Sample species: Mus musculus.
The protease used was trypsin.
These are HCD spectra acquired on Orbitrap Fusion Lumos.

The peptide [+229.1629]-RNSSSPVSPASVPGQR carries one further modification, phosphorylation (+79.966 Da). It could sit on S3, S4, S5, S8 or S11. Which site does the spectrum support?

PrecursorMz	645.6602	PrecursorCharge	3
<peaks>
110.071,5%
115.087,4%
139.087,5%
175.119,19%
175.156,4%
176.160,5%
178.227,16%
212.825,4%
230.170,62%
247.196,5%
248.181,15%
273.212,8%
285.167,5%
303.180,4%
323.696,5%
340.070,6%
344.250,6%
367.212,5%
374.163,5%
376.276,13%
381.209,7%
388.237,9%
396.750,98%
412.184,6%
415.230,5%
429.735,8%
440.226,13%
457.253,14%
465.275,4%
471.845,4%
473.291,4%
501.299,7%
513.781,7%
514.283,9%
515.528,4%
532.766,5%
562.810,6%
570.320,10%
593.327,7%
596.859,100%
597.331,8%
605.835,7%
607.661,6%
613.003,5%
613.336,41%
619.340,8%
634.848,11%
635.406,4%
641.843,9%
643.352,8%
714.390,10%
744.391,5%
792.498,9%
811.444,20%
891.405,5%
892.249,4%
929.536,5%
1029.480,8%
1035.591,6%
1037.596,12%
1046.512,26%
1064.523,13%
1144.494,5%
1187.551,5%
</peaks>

Checked against b5 2+ at 381.209 and b6 2+ at 429.735: S8 fits, no fit for S5. Modification at S8 explains y6 at 643.352, y7 at 714.390 and y8 at 811.444; modification at S11 does not. Ion evidence (b5 2+ at 381.209 and b6 2+ at 429.735) fits S8, not S4. The modified residue is S8: [+229.1629]-RNSSSPVS[+79.9663]PASVPGQR.

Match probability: 99%
Matched peaks:
| m/z | ion |
|---|---|
| 175.119 | y1 |
| 303.180 | y2 |
| 457.253 | y4 |
| 643.352 | y6 |
| 714.390 | y7 |
| 811.444 | y8 |
| 381.209 | b5 2+ |
| 429.735 | b6 2+ |
| 285.167 | y2-H2O |
| 440.226 | y4-NH3 |
| 570.320 | b3-NH3 |
| 744.391 | b5-NH3 |
| 513.781 | b8-H3PO4 2+ |
| 613.003 | p-H3PO4 3+ |
| 230.170 | intact tag |
| 514.283 | b8-H3PO4 2+ 13C |